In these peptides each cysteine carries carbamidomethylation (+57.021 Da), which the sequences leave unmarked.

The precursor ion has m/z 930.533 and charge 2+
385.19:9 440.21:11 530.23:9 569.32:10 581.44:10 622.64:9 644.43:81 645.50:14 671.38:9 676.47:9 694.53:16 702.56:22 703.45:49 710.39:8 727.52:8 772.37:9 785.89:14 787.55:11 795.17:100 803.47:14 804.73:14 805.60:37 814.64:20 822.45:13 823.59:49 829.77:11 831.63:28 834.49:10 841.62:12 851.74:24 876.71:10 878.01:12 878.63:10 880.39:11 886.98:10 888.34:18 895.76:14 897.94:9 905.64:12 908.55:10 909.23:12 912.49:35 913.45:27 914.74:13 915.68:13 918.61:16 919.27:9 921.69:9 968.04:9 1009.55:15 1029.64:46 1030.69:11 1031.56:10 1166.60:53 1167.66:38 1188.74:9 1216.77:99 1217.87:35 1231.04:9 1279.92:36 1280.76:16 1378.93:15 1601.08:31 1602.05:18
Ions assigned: {"644.43": "y6", "814.64": "y8 +GI", "915.68": "y9 +T", "1029.64": "y11 +GG", "1166.60": "y12 +H", "1279.92": "y13 +L", "1378.93": "y14 +V", "795.17": "y16++ +PL", "851.74": "y17++ +L", "880.39": "y18++ +G", "581.44": "b6", "694.53": "b7 +L", "831.63": "b8 +H", "1216.77": "b13", "1601.08": "b17", "676.47": "b7-H2O", "803.47": "a8", "921.69": "precursor-H2O++", "645.50": "y6 M+1", "1030.69": "y11 M+1", "1167.66": "y12 M+1", "1217.87": "b13 M+1", "1280.76": "y13 M+1", "1602.05": "b17 M+1"}
Top hit: TGLPLVLHGGTGIPTADIK, 0.99
Molecular formula: C84H142N22O25; Calculated mass: 1859.0516 Da; Intensity explained: 56%; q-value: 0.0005; From protein: Probable fructose-bisphosphate aldolase (fbaA, P13243); Position in protein: 202-220; Species: Bacillus subtilis; Neutral mass: 1859.051 Da; Residues the ladder does not order: P4-L5, G12-I13, P14-D17, I18-K19

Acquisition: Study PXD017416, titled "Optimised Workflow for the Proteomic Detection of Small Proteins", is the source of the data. The sample material stems from Bacillus subtilis subsp. subtilis str. 168. Experimental condition: strain: 168 trp+; material: cells (intracellular proteins); extract: Lys-C digest; method: LTQ Orbitrap Elite, CID. Method used for fragmentation: CID. Expect fragment mass errors of up to 0.5 m/z.